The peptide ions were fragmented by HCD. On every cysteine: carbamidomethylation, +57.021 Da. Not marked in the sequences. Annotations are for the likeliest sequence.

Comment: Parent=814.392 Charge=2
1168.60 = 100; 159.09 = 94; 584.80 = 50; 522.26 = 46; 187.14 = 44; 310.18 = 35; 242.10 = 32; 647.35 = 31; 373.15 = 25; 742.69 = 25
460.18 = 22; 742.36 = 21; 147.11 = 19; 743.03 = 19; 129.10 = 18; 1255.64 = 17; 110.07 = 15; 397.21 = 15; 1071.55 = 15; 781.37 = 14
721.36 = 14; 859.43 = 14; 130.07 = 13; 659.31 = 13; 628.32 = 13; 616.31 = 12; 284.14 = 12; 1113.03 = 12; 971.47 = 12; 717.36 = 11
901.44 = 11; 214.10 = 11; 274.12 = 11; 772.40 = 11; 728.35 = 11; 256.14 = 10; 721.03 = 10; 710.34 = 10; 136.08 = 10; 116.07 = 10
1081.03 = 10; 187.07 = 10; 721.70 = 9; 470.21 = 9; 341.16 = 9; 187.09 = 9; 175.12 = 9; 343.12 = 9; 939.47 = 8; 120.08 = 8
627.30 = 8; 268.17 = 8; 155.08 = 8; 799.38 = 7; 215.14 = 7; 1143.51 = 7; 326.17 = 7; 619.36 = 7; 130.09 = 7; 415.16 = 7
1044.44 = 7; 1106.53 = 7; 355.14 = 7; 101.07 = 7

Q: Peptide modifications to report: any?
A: No.

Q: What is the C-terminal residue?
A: K, lysine.

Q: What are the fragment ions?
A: y1+ at 147.11 | y2+ at 310.18 | y4+ at 522.26 | y5+ at 659.31 | y6+ at 772.40 | y7+ at 901.44 | y9+ at 1071.55 | y10+ at 1168.60 | y10++ at 584.80 | y11+ at 1255.64 | y11++ at 628.32 | y12++ at 721.36 | b2+ at 187.07 | b3+ at 373.15 | b4+ at 460.18 | b10+ at 1106.53 | y1-H2O+ at 129.10 | y1-NH3+ at 130.09 | b3-H2O+ at 355.14 | PG internal at 155.08 | PGL internal at 268.17 | WS internal at 274.12 | PGLE internal at 397.21 | PGLELH internal at 647.35 | H immonium at 110.07 | Y immonium at 136.08 | W immonium at 159.09

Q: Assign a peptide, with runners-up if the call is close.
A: ADWSPGLELHPDYK, 99%